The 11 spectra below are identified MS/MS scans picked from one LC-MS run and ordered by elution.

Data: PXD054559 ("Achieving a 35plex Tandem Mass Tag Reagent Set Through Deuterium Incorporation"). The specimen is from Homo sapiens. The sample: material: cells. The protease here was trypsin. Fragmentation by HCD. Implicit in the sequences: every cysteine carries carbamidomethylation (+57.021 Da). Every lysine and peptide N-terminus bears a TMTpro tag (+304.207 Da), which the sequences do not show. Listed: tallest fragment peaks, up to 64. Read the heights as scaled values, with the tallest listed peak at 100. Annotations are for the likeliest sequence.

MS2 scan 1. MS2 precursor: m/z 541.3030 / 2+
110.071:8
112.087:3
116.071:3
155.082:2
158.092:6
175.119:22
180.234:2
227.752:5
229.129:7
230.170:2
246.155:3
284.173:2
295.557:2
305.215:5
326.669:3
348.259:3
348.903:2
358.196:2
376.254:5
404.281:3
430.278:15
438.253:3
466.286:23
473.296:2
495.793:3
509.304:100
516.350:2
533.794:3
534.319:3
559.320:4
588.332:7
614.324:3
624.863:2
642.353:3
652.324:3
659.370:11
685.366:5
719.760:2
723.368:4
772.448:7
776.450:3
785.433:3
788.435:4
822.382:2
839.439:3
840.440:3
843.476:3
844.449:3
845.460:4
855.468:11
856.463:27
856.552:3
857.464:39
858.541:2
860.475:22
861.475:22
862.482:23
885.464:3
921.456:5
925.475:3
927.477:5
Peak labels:
- 112.087: immonium R-NH3
- 158.092: y_1-NH3
- 175.119: y_1
- 229.129: y_2-NH3
- 246.155: y_2
- 305.215: tag ion
- 348.259: a_1
- 376.254: b_1
- 430.278: y_4
- 509.304: p-CH4SO(2+)
- 559.320: y_5
- 588.332: b_3-CH4SO
- 642.353: y_6-CH4SO
- 652.324: b_3
- 659.370: b_4-CH4SO
- 723.368: b_4
- 772.448: b_5-CH4SO
Shortlist: {"AM(+15.99)EALAR": 0.90}
Precursor mass error: -0.7 ppm; Protein's organism: Homo sapiens; Order taken from the database: none

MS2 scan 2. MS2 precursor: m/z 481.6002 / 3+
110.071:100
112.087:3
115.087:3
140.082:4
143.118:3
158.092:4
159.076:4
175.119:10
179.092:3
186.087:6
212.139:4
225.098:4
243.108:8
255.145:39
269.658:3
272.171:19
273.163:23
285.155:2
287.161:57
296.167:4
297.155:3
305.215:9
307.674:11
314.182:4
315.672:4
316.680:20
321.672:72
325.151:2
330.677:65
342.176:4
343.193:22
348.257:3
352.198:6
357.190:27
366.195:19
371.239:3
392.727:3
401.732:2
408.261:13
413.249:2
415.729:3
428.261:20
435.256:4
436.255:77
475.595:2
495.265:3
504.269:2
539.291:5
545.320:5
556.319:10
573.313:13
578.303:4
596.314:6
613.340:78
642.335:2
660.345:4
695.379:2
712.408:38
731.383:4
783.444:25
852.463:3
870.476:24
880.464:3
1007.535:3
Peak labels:
- 110.071: immonium H
- 112.087: immonium R-NH3
- 158.092: y_1-NH3
- 159.076: int. SA
- 175.119: y_1
- 186.087: int. GQ
- 225.098: int. HS
- 243.108: int. GQG
- 255.145: y_2-NH3
- 272.171: y_2
- 285.155: int. VGQ
- 287.161: b_2(2+)
- 305.215: tag ion
- 321.672: b_3-H2O(2+)
- 330.677: b_3(2+)
- 342.176: int. VGQG
- 357.190: b_4-H2O(2+)
- 366.195: b_4(2+)
- 371.239: y_3
- 408.261: a_1
- 415.729: b_5(2+)
- 428.261: y_4
- 436.255: b_1
- 475.595: p-H2O(3+)
- 495.265: y_10-H2O(2+)
- 504.269: y_10(2+)
- 539.291: y_5-NH3
- 545.320: a_2
- 556.319: y_5
- 573.313: b_2
- 596.314: y_6-NH3
- 613.340: y_6
- 642.335: b_3-H2O
- 660.345: b_3
- 695.379: y_7-NH3
- 712.408: y_7
- 731.383: b_4
- 783.444: y_8
- 852.463: y_9-H2O
- 870.476: y_9
- 1007.535: y_10
Shortlist: {"MHSAVGQGVPR": 0.99}
Precursor mass error: +0.2 ppm; Protein's organism: Homo sapiens; Order taken from the database: none

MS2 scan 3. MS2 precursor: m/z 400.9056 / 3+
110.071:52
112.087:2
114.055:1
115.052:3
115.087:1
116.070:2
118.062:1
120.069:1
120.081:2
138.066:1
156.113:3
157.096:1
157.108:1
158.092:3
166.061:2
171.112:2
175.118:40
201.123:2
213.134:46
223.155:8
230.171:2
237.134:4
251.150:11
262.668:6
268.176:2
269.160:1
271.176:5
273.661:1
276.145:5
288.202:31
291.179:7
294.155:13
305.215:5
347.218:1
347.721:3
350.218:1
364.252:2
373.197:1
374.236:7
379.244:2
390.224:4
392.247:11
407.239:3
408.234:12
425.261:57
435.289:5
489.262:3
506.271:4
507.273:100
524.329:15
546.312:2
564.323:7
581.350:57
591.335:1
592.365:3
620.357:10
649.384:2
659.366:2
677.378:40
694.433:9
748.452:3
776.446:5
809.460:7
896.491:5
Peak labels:
- 110.071: immonium H
- 112.087: immonium R-NH3
- 157.096: int. GV
- 157.108: y_1-H2O
- 158.092: y_1-NH3
- 171.112: int. LG
- 175.118: y_1
- 213.134: y_3(2+)
- 223.155: int. HL-CO
- 237.134: int. VH
- 251.150: int. HL
- 262.668: y_4(2+)
- 271.176: y_2-NH3
- 288.202: y_2
- 291.179: y_5(2+)
- 294.155: int. GVH
- 305.215: tag ion
- 347.721: y_6(2+)
- 350.218: int. VHL
- 364.252: a_1
- 392.247: b_1
- 407.239: int. LGVH
- 408.234: y_3-NH3
- 425.261: y_3
- 489.262: b_2-H2O
- 507.273: b_2
- 524.329: y_4
- 564.323: y_5-NH3
- 581.350: y_5
- 592.365: a_3
- 620.357: b_3
- 649.384: a_4
- 659.366: b_4-H2O
- 677.378: b_4
- 694.433: y_6
- 748.452: a_5
- 776.446: b_5
- 809.460: y_7
Shortlist: {"SDLGVHLR": 0.99}
Precursor mass error: +0.2 ppm; Protein's organism: Homo sapiens; Order taken from the database: none

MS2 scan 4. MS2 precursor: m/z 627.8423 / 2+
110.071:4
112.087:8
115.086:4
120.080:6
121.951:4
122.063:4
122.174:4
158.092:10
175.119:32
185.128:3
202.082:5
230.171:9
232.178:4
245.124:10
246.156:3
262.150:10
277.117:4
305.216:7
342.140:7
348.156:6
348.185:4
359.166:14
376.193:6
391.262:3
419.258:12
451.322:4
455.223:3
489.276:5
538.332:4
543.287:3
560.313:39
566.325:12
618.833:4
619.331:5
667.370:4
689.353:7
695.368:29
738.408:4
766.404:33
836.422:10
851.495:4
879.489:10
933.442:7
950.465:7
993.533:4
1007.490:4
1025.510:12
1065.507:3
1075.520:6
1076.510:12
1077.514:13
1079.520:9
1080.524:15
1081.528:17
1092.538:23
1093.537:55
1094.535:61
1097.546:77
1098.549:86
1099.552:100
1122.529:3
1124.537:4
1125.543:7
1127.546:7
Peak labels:
- 112.087: immonium R-NH3
- 120.080: immonium F
- 158.092: y_1-NH3
- 175.119: y_1
- 245.124: y_2-NH3
- 262.150: y_2
- 305.216: tag ion
- 348.156: int. FEA
- 359.166: y_3-NH3
- 376.193: y_3
- 391.262: a_1
- 419.258: b_1
- 489.276: y_4
- 538.332: a_2
- 543.287: y_5-NH3
- 560.313: y_5
- 566.325: b_2
- 618.833: p-H2O(2+)
- 619.331: p-NH3(2+)
- 667.370: a_3
- 689.353: y_6
- 695.368: b_3
- 738.408: a_4
- 766.404: b_4
- 836.422: y_7
- 851.495: a_5
- 879.489: b_5
- 993.533: b_6
Shortlist: {"NFEALNSR": 0.99}
Precursor mass error: +0.9 ppm; Protein's organism: Homo sapiens; Order taken from the database: none

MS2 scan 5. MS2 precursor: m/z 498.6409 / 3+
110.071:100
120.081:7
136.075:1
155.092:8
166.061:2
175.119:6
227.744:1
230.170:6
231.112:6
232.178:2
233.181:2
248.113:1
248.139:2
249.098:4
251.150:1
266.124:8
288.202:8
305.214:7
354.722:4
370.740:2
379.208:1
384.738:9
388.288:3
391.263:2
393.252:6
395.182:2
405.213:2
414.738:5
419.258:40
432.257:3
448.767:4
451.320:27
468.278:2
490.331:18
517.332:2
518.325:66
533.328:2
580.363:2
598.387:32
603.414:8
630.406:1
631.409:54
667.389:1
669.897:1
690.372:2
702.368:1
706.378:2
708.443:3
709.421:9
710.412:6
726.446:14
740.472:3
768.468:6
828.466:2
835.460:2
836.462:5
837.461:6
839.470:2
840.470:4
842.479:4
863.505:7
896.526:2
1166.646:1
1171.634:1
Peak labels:
- 110.071: immonium H
- 120.081: immonium F
- 251.150: int. IH
- 266.124: int. HQ
- 305.214: tag ion
- 379.208: int. IHQ
- 384.738: b_4(2+)
- 391.263: a_1
- 419.258: b_1
- 432.257: y_4(2+)
- 448.767: b_5(2+)
- 451.320: y_1
- 490.331: a_2
- 518.325: b_2
- 598.387: y_2
- 603.414: a_3
- 631.409: b_3
- 709.421: y_3-NH3
- 726.446: y_3
- 740.472: a_4
- 768.468: b_4
- 863.505: y_4
- 896.526: b_5
Shortlist: {"NVIHQFK": 0.99}
Precursor mass error: -0.2 ppm; Protein's organism: Homo sapiens; Order taken from the database: none

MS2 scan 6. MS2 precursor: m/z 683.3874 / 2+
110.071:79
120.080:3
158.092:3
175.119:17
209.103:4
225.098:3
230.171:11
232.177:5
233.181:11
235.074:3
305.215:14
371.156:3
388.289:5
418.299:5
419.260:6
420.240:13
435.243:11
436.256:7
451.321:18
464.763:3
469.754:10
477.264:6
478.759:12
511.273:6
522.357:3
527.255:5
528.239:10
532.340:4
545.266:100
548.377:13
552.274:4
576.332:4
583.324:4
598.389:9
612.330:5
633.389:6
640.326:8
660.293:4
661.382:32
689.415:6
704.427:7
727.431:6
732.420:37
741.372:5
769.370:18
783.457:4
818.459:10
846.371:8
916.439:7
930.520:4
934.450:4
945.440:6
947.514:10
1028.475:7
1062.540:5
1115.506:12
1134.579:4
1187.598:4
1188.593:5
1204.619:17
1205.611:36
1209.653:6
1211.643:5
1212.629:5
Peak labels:
- 120.080: immonium F
- 305.215: tag ion
- 436.256: b_1
- 451.321: y_1
- 522.357: y_2
- 583.324: b_2
- 783.457: y_5
- 930.520: y_6
Shortlist: {"MFSSSAK": 0.90}
Precursor mass error: -1.2 ppm; Protein's organism: Homo sapiens; Order taken from the database: none
Further peaks fit a co-eluting peptide: LGGEAHSM(+15.99)VWDPSGER (3+), giving y_1 175.119, b_3 532.340, y_5 545.266, y_6 660.293, b_4 661.382, b_5 732.420, y_7 846.371, y_8 945.440

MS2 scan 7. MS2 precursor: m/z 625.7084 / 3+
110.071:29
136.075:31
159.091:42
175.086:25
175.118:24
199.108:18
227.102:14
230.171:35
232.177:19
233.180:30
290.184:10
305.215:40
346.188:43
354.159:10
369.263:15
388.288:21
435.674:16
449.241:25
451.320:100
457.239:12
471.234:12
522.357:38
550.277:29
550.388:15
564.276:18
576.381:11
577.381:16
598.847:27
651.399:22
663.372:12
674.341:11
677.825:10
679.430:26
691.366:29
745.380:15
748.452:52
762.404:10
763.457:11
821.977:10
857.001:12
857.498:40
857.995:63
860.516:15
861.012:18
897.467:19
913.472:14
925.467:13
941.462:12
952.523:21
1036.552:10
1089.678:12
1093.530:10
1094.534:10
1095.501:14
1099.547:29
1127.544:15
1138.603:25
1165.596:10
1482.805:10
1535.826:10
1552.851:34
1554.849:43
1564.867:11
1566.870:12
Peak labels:
- 159.091: immonium W
- 305.215: tag ion
- 369.263: b_1(2+)
- 451.320: y_1
- 550.388: y_2
- 598.847: b_5(2+)
- 663.372: b_6(2+)
- 679.430: y_3
- 952.523: y_6
- 1138.603: y_7
Shortlist: {"KWGTDEVK": 0.99}
Precursor mass error: -2.6 ppm; Protein's organism: Homo sapiens; Order taken from the database: G3-D5

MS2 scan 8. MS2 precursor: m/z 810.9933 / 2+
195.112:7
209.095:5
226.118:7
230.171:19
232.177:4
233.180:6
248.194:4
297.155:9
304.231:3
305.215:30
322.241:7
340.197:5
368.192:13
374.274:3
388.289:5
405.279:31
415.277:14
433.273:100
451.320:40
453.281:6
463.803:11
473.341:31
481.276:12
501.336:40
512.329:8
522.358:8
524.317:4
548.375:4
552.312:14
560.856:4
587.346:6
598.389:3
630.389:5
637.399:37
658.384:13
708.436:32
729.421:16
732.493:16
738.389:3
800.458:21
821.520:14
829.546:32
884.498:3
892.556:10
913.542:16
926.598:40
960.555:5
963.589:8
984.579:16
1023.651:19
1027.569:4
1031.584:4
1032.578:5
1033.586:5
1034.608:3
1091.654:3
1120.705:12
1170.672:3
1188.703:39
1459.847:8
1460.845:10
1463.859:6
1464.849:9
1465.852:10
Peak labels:
- 226.118: int. PGA
- 297.155: int. PGAA
- 305.215: tag ion
- 368.192: int. PGAAA
- 405.279: a_1
- 433.273: b_1
- 451.320: y_1
- 481.276: int. PGAAAL
- 587.346: b_3
- 630.389: a_4
- 637.399: y_2
- 658.384: b_4
- 708.436: y_3
- 729.421: b_5
- 800.458: b_6
- 821.520: y_4
- 892.556: y_5
- 913.542: b_7
- 963.589: y_6
- 984.579: b_8
- 1091.654: y_8
- 1188.703: y_9
Shortlist: {"QPGAAALAWK": 0.99}
Precursor mass error: +4.7 ppm; Protein's organism: Homo sapiens; Order taken from the database: none

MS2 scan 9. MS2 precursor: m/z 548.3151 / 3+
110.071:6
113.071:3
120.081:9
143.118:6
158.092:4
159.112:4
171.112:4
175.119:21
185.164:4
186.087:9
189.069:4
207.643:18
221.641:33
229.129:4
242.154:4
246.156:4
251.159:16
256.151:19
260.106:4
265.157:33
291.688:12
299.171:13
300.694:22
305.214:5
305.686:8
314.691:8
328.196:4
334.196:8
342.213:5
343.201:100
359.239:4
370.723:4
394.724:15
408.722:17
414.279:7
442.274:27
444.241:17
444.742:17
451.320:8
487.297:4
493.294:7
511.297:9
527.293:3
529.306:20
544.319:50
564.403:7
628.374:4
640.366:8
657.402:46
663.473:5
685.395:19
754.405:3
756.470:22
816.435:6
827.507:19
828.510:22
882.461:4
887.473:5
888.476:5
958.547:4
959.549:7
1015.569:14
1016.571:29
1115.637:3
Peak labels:
- 110.071: immonium H
- 143.118: int. AV-CO
- 158.092: y_1-NH3
- 171.112: int. AV
- 175.119: y_1
- 186.087: int. GQ
- 189.069: int. GM
- 221.641: b_1(2+)
- 229.129: y_2-NH3
- 246.156: y_2
- 256.151: b_2-H2O(2+)
- 260.106: int. GMA
- 265.157: b_2(2+)
- 299.171: int. LGQ
- 305.214: tag ion
- 305.686: b_3-H2O(2+)
- 314.691: b_3(2+)
- 334.196: b_4-H2O(2+)
- 342.213: y_3-NH3
- 343.201: b_4(2+)
- 359.239: y_3
- 408.722: b_5(2+)
- 414.279: a_1
- 442.274: b_1
- 444.241: b_6(2+)
- 444.742: b_6(2+) isotope
- 487.297: y_4
- 511.297: b_2-H2O
- 527.293: y_5-NH3
- 529.306: b_2
- 544.319: y_5
- 628.374: b_3
- 657.402: y_6
- 685.395: b_4
- 756.470: y_7
- 816.435: b_5
- 827.507: y_8
- 887.473: b_6
- 888.476: b_6 isotope
- 958.547: y_9
- 1015.569: y_10
Shortlist: {"HSVGMAVLGQLAR": 0.99}
Precursor mass error: -4.5 ppm; Protein's organism: Homo sapiens; Order taken from the database: none

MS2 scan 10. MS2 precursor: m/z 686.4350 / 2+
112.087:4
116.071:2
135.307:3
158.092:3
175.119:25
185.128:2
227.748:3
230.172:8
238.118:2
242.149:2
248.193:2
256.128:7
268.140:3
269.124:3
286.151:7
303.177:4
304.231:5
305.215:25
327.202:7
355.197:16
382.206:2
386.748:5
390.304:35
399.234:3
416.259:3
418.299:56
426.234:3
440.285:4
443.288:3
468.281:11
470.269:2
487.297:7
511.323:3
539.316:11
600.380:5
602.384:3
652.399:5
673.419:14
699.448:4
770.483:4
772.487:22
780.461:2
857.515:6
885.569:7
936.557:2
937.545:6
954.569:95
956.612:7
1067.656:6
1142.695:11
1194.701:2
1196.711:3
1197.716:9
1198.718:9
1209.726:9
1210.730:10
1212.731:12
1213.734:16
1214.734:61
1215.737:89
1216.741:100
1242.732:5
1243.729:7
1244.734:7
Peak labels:
- 112.087: immonium R-NH3
- 158.092: y_1-NH3
- 175.119: y_1
- 238.118: int. PSA-H2O
- 256.128: int. PSA
- 286.151: y_2-NH3
- 303.177: y_2
- 305.215: tag ion
- 355.197: int. PSAV
- 390.304: a_1
- 399.234: y_3-NH3
- 416.259: y_3
- 418.299: b_1
- 468.281: int. PSAVI
- 470.269: y_4-NH3
- 487.297: y_4
- 539.316: int. PSAVIA
- 600.380: y_5
- 602.384: b_3
- 673.419: b_4
- 699.448: y_6
- 770.483: y_7
- 772.487: b_5
- 857.515: y_8
- 885.569: b_6
- 936.557: y_9-H2O
- 937.545: y_9-NH3
- 954.569: y_9
- 956.612: b_7
Shortlist: {"LPSAVIALQR": 0.99}
Precursor mass error: -1.1 ppm; Protein's organism: Homo sapiens; Order taken from the database: none

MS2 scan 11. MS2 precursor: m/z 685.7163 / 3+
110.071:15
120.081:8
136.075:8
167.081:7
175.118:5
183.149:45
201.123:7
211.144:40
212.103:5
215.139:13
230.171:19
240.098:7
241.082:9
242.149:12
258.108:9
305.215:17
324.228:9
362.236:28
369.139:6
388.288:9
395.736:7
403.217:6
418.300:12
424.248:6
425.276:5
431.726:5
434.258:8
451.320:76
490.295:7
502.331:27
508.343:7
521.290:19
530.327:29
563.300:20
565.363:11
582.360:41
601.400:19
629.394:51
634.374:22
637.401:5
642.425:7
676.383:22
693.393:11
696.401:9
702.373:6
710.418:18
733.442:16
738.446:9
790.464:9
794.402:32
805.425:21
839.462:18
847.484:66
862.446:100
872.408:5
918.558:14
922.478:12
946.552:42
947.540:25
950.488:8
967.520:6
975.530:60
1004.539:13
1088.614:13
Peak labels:
- 305.215: tag ion
- 434.258: b_1
- 451.320: y_1
- 563.300: b_2
- 582.360: y_2
- 676.383: b_3
- 693.393: y_3-NH3
- 710.418: y_3
- 805.425: b_4
- 839.462: y_4
- 862.446: b_5
- 947.540: a_6
- 950.488: y_5-NH3
- 967.520: y_5
- 975.530: b_6
- 1088.614: b_7
Shortlist: {"EELEGLIQEQMK": 0.99}
Precursor mass error: +2.7 ppm; Protein's organism: Homo sapiens; Order taken from the database: none